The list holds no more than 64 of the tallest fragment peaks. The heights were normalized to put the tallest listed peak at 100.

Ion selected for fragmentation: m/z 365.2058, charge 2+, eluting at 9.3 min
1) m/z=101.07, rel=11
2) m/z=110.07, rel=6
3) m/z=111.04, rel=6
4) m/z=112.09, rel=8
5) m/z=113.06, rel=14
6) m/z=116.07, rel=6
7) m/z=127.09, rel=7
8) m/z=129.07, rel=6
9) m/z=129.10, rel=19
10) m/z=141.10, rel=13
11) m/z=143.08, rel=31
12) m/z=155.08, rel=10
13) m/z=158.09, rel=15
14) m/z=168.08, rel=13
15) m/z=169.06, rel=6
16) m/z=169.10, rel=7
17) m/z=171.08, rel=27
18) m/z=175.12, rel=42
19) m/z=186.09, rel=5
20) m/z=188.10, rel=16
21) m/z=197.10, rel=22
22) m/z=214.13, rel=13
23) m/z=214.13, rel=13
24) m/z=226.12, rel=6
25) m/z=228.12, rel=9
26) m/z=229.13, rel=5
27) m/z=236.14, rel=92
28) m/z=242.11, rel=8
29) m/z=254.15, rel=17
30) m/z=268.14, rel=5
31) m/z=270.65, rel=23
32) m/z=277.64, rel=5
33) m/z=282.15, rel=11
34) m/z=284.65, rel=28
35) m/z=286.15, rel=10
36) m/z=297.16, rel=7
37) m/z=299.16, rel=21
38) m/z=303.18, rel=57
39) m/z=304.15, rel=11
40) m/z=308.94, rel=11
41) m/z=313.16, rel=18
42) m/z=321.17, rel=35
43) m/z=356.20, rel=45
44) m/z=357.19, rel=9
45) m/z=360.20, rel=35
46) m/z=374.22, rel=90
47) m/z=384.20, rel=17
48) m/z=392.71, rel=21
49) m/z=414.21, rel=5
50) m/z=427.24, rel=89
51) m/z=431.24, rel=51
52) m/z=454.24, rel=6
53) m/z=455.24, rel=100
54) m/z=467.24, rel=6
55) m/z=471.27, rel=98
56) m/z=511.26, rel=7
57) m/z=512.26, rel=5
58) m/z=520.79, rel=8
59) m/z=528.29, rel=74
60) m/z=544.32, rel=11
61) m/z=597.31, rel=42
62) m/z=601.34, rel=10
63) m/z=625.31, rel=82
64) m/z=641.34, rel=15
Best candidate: QGIAGQR
Estimated confidence: 50%
Also possible: QGLAGQR, 50%
The I/L forms fit the peaks equally well.
Labelled peaks for the leading candidate:
175.12: y1
303.18: y2
360.20: y3
431.24: y4
544.32: y5
601.34: y6
186.09: b2
286.15: y2-NH3
414.21: y4-NH3
168.08: b2-H2O
169.06: b2-NH3
282.15: b3-NH3
101.07: a1
158.09: a2
356.20: precursor-H2O^2+
112.09: imm R-NH3

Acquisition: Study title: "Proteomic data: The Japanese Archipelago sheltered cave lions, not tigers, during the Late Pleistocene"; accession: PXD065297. Recorded for this sample: organism: Panthera tigris; material: bone; setting: modern museum specimen; extract: ammonium bicarbonate extraction, trypsin digestion. Digestion enzyme: trypsin. Instrument = Orbitrap Exploris 480; fragmentation = HCD.